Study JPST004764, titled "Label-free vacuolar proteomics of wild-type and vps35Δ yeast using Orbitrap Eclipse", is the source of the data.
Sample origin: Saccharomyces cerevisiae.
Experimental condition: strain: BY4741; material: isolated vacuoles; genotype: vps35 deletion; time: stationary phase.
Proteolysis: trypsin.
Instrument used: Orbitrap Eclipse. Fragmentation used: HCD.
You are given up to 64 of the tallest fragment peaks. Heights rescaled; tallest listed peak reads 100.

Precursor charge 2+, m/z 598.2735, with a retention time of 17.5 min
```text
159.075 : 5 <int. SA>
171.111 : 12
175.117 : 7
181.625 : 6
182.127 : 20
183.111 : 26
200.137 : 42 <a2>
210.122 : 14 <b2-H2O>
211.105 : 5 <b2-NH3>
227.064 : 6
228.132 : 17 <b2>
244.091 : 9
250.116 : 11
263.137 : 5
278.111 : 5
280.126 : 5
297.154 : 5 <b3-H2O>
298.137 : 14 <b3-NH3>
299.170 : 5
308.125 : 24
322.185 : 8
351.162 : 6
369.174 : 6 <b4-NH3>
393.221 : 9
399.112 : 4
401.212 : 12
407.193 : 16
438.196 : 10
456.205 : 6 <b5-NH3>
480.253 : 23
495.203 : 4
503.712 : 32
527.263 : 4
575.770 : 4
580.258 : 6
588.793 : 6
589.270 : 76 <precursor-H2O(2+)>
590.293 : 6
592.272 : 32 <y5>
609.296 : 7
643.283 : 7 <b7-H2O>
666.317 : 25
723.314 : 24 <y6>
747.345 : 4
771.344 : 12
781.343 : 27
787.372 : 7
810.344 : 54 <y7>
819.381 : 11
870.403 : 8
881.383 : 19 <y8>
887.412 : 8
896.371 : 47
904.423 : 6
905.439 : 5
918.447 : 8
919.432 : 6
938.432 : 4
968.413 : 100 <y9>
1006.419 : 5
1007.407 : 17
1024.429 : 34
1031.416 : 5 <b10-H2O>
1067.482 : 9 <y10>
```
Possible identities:
#1 QVSASMGQ(+0.98)VC(+57.02)K (prob. 30%)
#2 anything else (prob. 70%)
Observed mass: 1194.532 Da